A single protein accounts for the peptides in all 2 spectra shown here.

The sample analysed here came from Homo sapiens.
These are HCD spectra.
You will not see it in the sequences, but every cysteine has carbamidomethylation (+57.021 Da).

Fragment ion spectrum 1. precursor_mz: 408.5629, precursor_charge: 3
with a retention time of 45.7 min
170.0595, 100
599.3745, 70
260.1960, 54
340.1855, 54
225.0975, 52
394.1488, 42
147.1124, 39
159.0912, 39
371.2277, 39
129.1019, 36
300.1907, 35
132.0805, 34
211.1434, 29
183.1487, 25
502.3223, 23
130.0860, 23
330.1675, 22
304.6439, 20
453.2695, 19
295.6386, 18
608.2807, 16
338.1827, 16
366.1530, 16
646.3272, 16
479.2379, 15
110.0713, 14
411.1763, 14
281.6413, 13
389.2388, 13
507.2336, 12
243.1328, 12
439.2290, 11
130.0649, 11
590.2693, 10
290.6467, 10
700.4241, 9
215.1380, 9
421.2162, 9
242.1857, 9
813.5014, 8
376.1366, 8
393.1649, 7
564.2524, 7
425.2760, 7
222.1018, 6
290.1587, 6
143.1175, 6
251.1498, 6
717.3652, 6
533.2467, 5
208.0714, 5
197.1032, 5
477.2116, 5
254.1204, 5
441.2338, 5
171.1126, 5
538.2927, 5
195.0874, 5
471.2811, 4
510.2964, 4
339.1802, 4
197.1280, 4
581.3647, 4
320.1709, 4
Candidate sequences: {"WSHLTPLELK": "99%"}
Fragment annotation:
y1 +K 147.1124
y2 +L 260.1960
y3 +E 389.2388
y4 +L 502.3223
y5 +P 599.3745
y5^2 300.1907
y6 +T 700.4241
y7 +L 813.5014
b3 +WSH 411.1763
y1-H2O 129.1019
y1-NH3 130.0860
y2-H2O 242.1857
y3-H2O 371.2277
y5-H2O 581.3647
y9-H2O^2 510.2964
b3-H2O 393.1649
int(SHL-H2O) 320.1709
int(SHL) 338.1827
int(PLE) 340.1855
int(LTPL) 425.2760
int(SHLT) 439.2290
int(TPLE) 441.2338
int(PLEL) 453.2695
Imm-H 110.0713
Imm-W 159.0912

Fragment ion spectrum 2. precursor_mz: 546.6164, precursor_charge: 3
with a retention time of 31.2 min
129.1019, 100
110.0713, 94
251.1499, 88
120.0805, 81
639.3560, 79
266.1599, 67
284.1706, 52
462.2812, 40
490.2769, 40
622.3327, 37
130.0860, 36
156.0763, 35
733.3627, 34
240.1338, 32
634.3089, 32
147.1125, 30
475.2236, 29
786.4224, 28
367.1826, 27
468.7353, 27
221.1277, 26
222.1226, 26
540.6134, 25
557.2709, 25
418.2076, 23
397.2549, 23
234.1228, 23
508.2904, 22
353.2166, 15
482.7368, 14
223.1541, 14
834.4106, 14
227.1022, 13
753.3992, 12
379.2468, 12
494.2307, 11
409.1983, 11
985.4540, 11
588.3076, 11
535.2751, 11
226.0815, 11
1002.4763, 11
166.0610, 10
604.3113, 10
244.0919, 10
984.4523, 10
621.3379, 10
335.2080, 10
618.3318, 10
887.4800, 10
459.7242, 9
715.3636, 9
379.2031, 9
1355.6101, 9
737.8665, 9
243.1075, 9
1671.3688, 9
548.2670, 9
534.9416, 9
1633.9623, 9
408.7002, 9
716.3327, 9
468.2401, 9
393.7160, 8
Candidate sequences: {"Q(+0.98)KLHQDTFNQLHK": "98%"}
Fragment annotation:
y1 +K 147.1125
y2 +H 284.1706
y3 +L 397.2549
y5 +NQ 639.3560
y6 +F 786.4224
y6^2 393.7160
y7 +T 887.4800
y10^2 +HQD 634.3089
b4 508.2904
b9^2 557.2709
y1-H2O 129.1019
y1-NH3 130.0860
y2-H2O 266.1599
y3-H2O 379.2468
y5-NH3 622.3327
b2-H2O 240.1338
b3-H2O 353.2166
b4-H2O 490.2769
b5-H2O 618.3318
b6-H2O 733.3627
b6-H2O^2 367.1826
b7-H2O 834.4106
b9-H2O^2 548.2670
b12-NH3^2 737.8665
precursor-H2O^3 540.6134
int(LH-CO) 223.1541
int(NQ) 243.1075
int(QD) 244.0919
int(LH) 251.1499
Imm-H 110.0713
Imm-F 120.0805

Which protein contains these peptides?
Beta-galactosidase-1-like protein 3 (GLB1L3, Q8NCI6).

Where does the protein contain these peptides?
WSHLTPLELK (53-62), QKLHQDTFNQLHK (278-290).

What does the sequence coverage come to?
23 of the 653 residues, or 4%.